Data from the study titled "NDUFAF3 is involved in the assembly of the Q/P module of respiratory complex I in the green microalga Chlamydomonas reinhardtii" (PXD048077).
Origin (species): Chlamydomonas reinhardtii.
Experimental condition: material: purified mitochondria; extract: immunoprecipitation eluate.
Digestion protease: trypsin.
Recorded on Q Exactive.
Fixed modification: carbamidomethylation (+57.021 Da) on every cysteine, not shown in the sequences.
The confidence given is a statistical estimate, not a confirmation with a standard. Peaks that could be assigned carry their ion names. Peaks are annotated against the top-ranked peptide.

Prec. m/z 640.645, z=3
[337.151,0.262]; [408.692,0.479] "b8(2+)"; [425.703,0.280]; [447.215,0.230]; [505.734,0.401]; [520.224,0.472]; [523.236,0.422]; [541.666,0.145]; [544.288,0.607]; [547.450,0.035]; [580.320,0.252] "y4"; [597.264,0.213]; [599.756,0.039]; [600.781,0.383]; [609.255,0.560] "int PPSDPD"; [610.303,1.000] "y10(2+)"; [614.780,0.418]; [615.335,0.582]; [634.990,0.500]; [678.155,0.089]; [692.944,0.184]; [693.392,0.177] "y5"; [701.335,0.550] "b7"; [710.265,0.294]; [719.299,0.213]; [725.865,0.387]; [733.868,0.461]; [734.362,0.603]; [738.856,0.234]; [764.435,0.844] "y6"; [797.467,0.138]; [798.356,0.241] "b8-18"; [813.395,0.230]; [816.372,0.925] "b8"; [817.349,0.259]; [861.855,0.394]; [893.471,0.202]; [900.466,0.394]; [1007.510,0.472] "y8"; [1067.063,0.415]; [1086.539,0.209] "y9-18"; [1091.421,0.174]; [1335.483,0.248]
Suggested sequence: AHPNPPSDPDQALEYLR
Match confidence: 0.90
Modified residues: none; Bond coverage: 6 of 16; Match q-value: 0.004; Neutral mass: 1918.913 Da; Order not fixed by the main ion series: A1-S7, D10-Q11, E14-R17